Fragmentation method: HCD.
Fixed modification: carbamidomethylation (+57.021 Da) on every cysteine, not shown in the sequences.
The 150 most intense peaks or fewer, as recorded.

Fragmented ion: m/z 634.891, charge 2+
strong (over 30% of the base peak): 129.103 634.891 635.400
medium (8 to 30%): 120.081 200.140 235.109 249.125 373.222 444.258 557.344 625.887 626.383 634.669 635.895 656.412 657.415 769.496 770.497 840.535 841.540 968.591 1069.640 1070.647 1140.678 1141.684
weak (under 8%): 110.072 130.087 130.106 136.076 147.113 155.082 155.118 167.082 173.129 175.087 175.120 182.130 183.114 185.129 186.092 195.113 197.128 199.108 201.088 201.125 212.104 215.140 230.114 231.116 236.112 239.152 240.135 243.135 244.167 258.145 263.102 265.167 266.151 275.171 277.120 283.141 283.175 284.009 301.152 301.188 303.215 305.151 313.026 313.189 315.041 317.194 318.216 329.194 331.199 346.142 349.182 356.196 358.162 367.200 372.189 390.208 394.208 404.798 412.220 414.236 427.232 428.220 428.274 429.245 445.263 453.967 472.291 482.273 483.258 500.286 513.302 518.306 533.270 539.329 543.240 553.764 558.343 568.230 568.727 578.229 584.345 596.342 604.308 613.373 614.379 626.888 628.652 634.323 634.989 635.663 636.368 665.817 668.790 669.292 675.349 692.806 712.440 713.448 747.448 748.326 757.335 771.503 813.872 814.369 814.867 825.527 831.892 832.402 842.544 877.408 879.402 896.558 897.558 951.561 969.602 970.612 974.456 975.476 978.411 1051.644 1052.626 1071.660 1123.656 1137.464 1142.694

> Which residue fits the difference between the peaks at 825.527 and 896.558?
The separation is 71.031, consistent with alanine (A) at residue mass 71.037.

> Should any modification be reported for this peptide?
The answer is no.

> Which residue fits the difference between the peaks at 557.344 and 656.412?
A difference of 99.068 is observed; it matches valine (V), residue mass 99.068.

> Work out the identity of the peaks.
| m/z | ion |
|---|---|
| 175.12 | y1 +R |
| 373.22 | y3 +PT |
| 444.26 | y4 +A |
| 557.34 | y5 +L |
| 656.41 | y6 +V |
| 769.50 | y7 +L |
| 840.54 | y8 +A |
| 968.59 | y9 +Q |
| 1069.64 | y10 +T |
| 1140.68 | y11 +A |
| 200.14 | b2 +KA |
| 301.19 | b3 +T |
| 429.25 | b4 +Q |
| 500.29 | b5 +A |
| 613.37 | b6 +L |
| 712.44 | b7 +V |
| 825.53 | b8 +L |
| 896.56 | b9 +A |
| 356.20 | y3-NH3 |
| 427.23 | y4-NH3 |
| 539.33 | y5-H2O |
| 951.56 | y9-NH3 |
| 1052.63 | y10-NH3 |
| 1123.66 | y11-NH3 |
| 182.13 | b2-H2O |
| 183.11 | b2-NH3 |
| 283.18 | b3-H2O |
| 412.22 | b4-NH3 |
| 482.27 | b5-H2O |
| 483.26 | b5-NH3 |
| 596.34 | b6-NH3 |
| 472.29 | a5 |
| 625.89 | precursor-H2O²⁺ |
| 626.38 | precursor-NH3²⁺ |
| 634.89 | precursor²⁺ |
| 185.13 | internal AL |
| 199.11 | internal PT |
| 212.10 | internal TQ-H2O |
| 230.11 | internal TQ |
| 283.14 | internal ATQ-H2O |
| 301.15 | internal ATQ |
| 313.19 | internal QAL |
| 372.19 | internal ATQA |
| 414.24 | internal TQAL |
| 231.12 | internal TQ 13C |
| 445.26 | y4 13C |
| 558.34 | y5 13C |
| 614.38 | b6 13C |
| 626.89 | precursor-NH3²⁺ 13C |
| 657.42 | y6 13C |
| 713.45 | b7 13C |
| 770.50 | y7 13C |
| 771.50 | y7 13C2 |
| 841.54 | y8 13C |
| 842.54 | y8 13C2 |
| 897.56 | b9 13C |
| 969.60 | y9 13C |
| 970.61 | y9 13C2 |
| 1070.65 | y10 13C |
| 1141.68 | y11 13C |
| 1142.69 | y11 13C2 |

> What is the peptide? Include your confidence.
KATQALVLAPTR (prob. 0.99)

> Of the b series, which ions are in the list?
b2, b3, b4, b5, b6, b7, b8 and b9.

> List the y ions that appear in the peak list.
y1, y3, y4, y5, y6, y7, y8, y9, y10 and y11.